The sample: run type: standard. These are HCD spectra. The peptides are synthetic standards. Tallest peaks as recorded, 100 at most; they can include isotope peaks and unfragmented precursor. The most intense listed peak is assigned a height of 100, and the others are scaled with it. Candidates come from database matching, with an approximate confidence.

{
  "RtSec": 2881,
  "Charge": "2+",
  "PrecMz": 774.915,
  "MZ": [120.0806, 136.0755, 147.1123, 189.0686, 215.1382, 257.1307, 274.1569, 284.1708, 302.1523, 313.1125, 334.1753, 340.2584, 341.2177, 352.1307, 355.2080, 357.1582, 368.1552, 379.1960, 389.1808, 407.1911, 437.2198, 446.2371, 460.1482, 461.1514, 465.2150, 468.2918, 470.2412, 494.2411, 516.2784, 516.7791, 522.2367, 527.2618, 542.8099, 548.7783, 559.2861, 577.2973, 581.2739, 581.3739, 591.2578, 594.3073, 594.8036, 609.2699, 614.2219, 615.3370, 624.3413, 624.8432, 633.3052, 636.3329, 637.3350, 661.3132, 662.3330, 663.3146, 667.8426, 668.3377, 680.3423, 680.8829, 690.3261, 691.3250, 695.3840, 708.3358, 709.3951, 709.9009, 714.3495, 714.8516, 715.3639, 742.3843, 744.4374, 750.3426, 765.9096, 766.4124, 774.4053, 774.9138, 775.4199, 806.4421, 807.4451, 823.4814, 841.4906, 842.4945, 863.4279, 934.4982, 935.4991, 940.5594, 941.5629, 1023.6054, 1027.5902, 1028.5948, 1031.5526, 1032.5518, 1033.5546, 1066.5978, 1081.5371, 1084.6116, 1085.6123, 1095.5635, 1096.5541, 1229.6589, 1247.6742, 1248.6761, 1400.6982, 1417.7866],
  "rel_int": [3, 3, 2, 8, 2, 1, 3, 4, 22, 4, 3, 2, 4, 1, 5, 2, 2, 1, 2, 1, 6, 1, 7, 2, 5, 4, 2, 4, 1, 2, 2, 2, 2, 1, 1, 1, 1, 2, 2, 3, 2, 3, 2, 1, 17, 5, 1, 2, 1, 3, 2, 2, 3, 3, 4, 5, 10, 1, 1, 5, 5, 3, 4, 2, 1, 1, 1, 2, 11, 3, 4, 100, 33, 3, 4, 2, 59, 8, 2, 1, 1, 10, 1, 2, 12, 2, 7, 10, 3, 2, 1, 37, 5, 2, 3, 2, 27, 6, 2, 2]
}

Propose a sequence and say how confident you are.
MGIYGSVPYLLAHK
Est. probability: 99%

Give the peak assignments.
147.1123 [y1], 284.1708 [y2], 355.2080 [y3], 468.2918 [y4], 581.3739 [y5], 744.4374 [y6], 841.4906 [y7], 940.5594 [y8], 1027.5902 [y9], 1084.6116 [y10], 542.8099 [y10++], 1247.6742 [y11], 624.3413 [y11++], 680.8829 [y12++], 1417.7866 [y13], 709.3951 [y13++], 189.0686 [b2], 302.1523 [b3], 465.2150 [b4], 522.2367 [b5], 609.2699 [b6], 708.3358 [b7], 1081.5371 [b10], 1066.5978 [y10-H2O], 1229.6589 [y11-H2O], 615.3370 [y11-H2O++], 591.2578 [b6-H2O], 690.3261 [b7-H2O], 274.1569 [a3], 437.2198 [a4], 494.2411 [a5], 581.2739 [a6], 680.3423 [a7], 765.9096 [p-H2O++], 774.9138 [p++], 334.1753 [int(GIY)], 407.1911 [int(YGSV)], 695.3840 [int(PYLLAH)], 136.0755 [Y immonium], 624.8432 [y11++ 13C], 691.3250 [b7-H2O 13C], 709.9009 [y13++ 13C], 766.4124 [p-H2O++ 13C], 775.4199 [p++ 13C], 842.4945 [y7 13C], 941.5629 [y8 13C], 1028.5948 [y9 13C], 1085.6123 [y10 13C], 1248.6761 [y11 13C]